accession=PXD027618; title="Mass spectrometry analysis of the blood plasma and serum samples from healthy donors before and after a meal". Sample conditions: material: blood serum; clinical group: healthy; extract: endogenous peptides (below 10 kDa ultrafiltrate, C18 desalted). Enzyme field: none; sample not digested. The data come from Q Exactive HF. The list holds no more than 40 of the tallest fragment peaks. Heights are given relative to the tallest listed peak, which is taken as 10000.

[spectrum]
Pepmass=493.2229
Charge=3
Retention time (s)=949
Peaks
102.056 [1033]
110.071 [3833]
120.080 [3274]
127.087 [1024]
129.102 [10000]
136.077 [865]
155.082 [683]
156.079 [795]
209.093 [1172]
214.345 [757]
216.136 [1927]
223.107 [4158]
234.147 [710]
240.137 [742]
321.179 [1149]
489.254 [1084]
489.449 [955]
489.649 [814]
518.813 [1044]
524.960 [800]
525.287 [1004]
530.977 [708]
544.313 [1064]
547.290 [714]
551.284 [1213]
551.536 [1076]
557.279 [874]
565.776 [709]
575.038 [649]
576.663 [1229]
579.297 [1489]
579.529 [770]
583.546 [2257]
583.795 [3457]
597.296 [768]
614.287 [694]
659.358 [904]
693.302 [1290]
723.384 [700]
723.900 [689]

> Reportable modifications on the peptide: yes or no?
No modification to report.

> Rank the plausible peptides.
SYNRGDSTFESKS (firm, 99%)

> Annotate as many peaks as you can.
y2 at 234.147; y3 at 321.179; y5 at 597.296; y11++ at 614.287; b6 at 693.302; y2-H2O at 216.136; a2 at 223.107; imm(E) at 102.056; imm(F) at 120.080; imm(Y) at 136.077

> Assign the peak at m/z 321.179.
m/z 321.179 is due to y3, that is, the last 3 residues (SKS), charge 1+.

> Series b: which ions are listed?
b6.